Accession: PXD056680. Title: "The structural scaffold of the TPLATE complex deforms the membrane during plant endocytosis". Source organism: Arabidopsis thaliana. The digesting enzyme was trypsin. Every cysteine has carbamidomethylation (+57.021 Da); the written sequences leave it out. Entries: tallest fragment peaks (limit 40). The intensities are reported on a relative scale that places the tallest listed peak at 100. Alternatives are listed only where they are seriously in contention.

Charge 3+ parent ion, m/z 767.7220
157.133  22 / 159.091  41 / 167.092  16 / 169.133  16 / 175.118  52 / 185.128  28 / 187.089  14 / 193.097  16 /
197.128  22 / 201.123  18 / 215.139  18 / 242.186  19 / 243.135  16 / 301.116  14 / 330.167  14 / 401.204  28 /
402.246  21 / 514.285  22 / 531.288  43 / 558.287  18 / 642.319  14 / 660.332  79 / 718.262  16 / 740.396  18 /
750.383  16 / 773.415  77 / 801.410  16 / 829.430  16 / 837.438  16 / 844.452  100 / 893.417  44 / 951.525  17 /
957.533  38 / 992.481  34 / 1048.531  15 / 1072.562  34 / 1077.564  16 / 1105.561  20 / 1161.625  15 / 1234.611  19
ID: none found
Observed mass: 2300.144 Da